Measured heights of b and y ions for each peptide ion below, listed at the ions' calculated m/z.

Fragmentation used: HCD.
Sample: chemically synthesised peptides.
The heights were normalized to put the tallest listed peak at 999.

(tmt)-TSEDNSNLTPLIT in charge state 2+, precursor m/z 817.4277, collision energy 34
(233.150, 330) <y2>
(331.218, 80) <b1>
(418.250, 70) <b2>
(443.286, 539) <y4>
(544.334, 70) <y5>
(547.292, 170) <b3>
(662.319, 529) <b4>
(776.362, 310) <b5>
(863.394, 340) <b6>
(977.437, 999) <b7>
(1090.521, 659) <b8>
(1191.569, 899) <b9>
(1288.622, 60) <b10>
(1401.706, 80) <b11>

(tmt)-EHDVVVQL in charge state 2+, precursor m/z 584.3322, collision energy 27
(132.102, 10) <y1>
(260.160, 310) <y2>
(355.687, 480) <b4 2+>
(359.229, 120) <y3>
(405.221, 999) <b5 2+>
(454.756, 380) <b6 2+>
(458.297, 20) <y4>
(496.272, 20) <b2>
(518.785, 460) <b7 2+>
(611.299, 100) <b3>
(672.393, 10) <y6>
(710.367, 210) <b4>
(809.452, 490) <y7>
(908.504, 529) <b6>
(1036.562, 10) <b7>

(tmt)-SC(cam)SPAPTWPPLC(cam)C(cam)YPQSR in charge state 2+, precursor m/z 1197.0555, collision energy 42
(175.119, 240) <y1>
(262.151, 110) <y2>
(317.202, 599) <b1>
(477.233, 869) <b2>
(487.262, 460) <y4>
(564.265, 999) <b3>
(590.766, 50) <y9 2+>
(639.292, 80) <y10 2+>
(650.326, 200) <y5>
(661.318, 120) <b4>
(732.355, 739) <b5>
(810.356, 150) <y6>
(829.408, 60) <b6>
(930.455, 280) <b7>
(970.387, 120) <y7>
(1083.471, 70) <y8>
(1116.535, 100) <b8>
(1180.524, 170) <y9>
(1277.577, 480) <y10>
(1463.656, 60) <y11>
(1661.756, 60) <y13>

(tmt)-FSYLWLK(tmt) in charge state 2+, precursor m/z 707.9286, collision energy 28
(376.276, 999) <y1>
(377.239, 569) <b1>
(464.271, 400) <b2>
(489.360, 669) <y2>
(627.334, 569) <b3>
(675.439, 819) <y3>
(740.418, 839) <b4>
(788.523, 340) <y4>
(926.497, 420) <b5>
(951.586, 240) <y5>
(1038.619, 549) <y6>
(1039.581, 579) <b6>

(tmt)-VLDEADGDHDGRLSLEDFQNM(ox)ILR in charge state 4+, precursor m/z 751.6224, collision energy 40
(175.119, 440) <y1>
(288.203, 150) <y2>
(329.239, 360) <b1>
(401.287, 120) <y3>
(442.323, 250) <b2>
(503.909, 60) <b12 3+>
(541.604, 20) <b13 3+>
(548.323, 60) <y4>
(557.350, 999) <b3>
(570.615, 80) <b14 3+>
(591.285, 50) <y9 2+>
(608.309, 30) <y15 3+>
(648.799, 90) <b10 2+>
(651.323, 40) <b16 3+>
(662.365, 140) <y5>
(686.392, 709) <b4>
(689.666, 330) <b17 3+>
(738.689, 40) <b18 3+>
(755.360, 50) <b12 2+>
(757.429, 210) <b5>
(781.375, 30) <b19 3+>
(790.424, 80) <y6>
(811.902, 20) <b13 2+>
(854.446, 70) <y14 2+>
(855.418, 80) <b14 2+>
(872.456, 500) <b6>
(911.959, 60) <y15 2+>
(929.478, 70) <b7>
(937.492, 70) <y7>
(976.482, 60) <b16 2+>
(980.489, 30) <y16 2+>
(1033.995, 360) <b17 2+>
(1044.505, 400) <b8>
(1052.519, 60) <y8>
(1066.513, 30) <y18 2+>
(1107.529, 50) <b18 2+>
(1171.559, 20) <b19 2+>
(1181.562, 30) <y9>
(1296.591, 40) <b10>

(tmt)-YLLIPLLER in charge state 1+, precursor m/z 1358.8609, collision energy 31
(175.119, 70) <y1>
(393.234, 80) <b1>
(506.318, 120) <b2>
(619.402, 629) <b3>
(627.382, 180) <y5>
(732.486, 999) <b4>
(942.623, 90) <b6>
(1055.707, 60) <b7>
(1184.749, 200) <b8>

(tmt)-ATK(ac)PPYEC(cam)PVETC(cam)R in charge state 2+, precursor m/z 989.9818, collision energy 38
(175.119, 250) <y1>
(301.207, 719) <b1>
(335.150, 80) <y2>
(402.255, 679) <b2>
(436.197, 300) <y3>
(565.240, 60) <y4>
(572.361, 999) <b3>
(655.779, 20) <y10 2+>
(664.308, 20) <y5>
(669.413, 60) <b4>
(704.305, 50) <y11 2+>
(761.361, 160) <y6>
(921.392, 120) <y7>
(929.529, 20) <b6>
(1050.434, 20) <y8>
(1058.572, 30) <b7>
(1213.498, 30) <y9>
(1218.603, 20) <b8>
(1310.550, 70) <y10>
(1407.603, 150) <y11>

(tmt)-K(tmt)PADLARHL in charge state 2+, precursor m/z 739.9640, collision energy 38
(269.161, 320) <y2>
(435.776, 200) <b4 2+>
(492.318, 30) <b5 2+>
(496.299, 120) <y4>
(527.837, 130) <b6 2+>
(587.428, 799) <b1>
(605.887, 829) <b7 2+>
(609.383, 999) <y5>
(674.417, 340) <b8 2+>
(724.410, 50) <y6>
(755.518, 50) <b3>
(870.545, 779) <b4>
(892.500, 649) <y8>
(983.629, 50) <b5>
(1054.666, 70) <b6>
(1210.767, 70) <b7>

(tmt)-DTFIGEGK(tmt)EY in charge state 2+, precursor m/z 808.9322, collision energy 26
(345.197, 450) <b1>
(446.245, 280) <b2>
(593.313, 460) <b3>
(653.874, 280) <b8 2+>
(668.382, 80) <y3>
(706.397, 639) <b4>
(718.395, 999) <b9 2+>
(725.403, 559) <y4>
(763.419, 160) <b5>
(854.446, 120) <y5>
(892.461, 480) <b6>
(911.467, 979) <y6>
(949.483, 70) <b7>
(1024.551, 360) <y7>
(1171.620, 220) <y8>
(1272.667, 360) <y9>